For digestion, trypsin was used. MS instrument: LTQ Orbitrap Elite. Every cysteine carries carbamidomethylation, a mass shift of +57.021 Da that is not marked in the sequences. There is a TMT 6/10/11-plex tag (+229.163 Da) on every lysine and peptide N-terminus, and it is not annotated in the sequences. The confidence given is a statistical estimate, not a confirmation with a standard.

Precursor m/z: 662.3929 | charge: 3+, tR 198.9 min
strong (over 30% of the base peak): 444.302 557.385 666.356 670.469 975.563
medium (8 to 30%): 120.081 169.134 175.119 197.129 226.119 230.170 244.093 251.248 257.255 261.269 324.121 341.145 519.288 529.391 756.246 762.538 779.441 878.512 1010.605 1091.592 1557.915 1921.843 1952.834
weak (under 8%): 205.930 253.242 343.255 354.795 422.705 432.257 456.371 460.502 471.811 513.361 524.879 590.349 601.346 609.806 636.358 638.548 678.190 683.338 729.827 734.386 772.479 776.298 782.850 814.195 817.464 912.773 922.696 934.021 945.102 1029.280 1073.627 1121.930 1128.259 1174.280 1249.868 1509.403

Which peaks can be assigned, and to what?
y1 +R 175.12; y4 +GSL 432.26; y5 +S 519.29; y6 +F 666.36; y7 +L 779.44; y8 +V 878.51; y9 +P 975.56; b1 +L 343.26; b2 +T 444.30; b3 +I 557.39; b4 +L 670.47; b7 +PQD 1010.61; a3 529.39; internal PV-CO 169.13; internal PV 197.13; internal PQ 226.12; internal QD 244.09; internal PQD 341.15; immonium F 120.08; cleaved tag 230.17

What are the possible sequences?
{"LTILPQDPVLFSGSLR": "high"}